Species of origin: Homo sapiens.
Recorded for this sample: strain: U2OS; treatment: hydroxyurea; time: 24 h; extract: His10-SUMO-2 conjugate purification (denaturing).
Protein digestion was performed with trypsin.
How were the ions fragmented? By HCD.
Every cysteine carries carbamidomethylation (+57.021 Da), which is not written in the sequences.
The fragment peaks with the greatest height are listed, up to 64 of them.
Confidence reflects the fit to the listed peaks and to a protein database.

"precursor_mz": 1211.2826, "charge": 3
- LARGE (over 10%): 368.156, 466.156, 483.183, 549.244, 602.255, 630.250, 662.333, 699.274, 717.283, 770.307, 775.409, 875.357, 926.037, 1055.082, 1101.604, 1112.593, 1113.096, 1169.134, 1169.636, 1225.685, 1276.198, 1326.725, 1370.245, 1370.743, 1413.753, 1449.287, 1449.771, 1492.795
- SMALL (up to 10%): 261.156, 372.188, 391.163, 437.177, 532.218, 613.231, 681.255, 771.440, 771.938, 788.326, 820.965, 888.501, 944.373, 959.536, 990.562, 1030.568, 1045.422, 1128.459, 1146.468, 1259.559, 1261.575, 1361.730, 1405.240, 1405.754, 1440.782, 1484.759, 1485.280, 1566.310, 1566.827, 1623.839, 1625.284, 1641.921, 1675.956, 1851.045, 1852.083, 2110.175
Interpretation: Q[+0.9840]QQDFSASSTTILDEEPIVNRGLAAALLLCQNK (likely); alternatively QQQDFSASSTTILDEEPIVNRGLAAALLLCQNK via the M+1 peak (long shot)
Protein: U4/U6.U5 tri-snRNP-associated protein 1 (SART1, O43290)
Location: 616-648
Species: Homo sapiens
Peaks accounted for (top candidate):
mz,ion
483.183,b4-H2O
1169.636,y21++ iso1
630.250,b5-H2O
1492.795,y28++
1413.753,y26++
1370.743,y25++ iso1
368.156,b3-H2O
1113.096,y20++ iso1
1169.134,y21++
926.037,y17++
717.283,b6-H2O
1112.593,y20++
549.244,y4
1449.287,y27++
1276.198,y23++
1370.245,y25++
775.409,y6
662.333,y5
1055.082,y19++
1225.685,y22++
1326.725,y24++
1101.604,y10
875.357,b8-H2O
771.938,y14++ iso1
959.536,y8
990.562,y18++
788.326,b7-H2O
1030.568,y9
1440.782,y27-NH3++
888.501,y7
1623.839,y30++
1851.045,y17
820.965,y15++
771.440,y14++
261.156,y2
391.163,int QDF
1405.240,y26-NH3++
372.188,y3-NH3
1361.730,y25-NH3++
1566.310,y29++
532.218,y4-NH3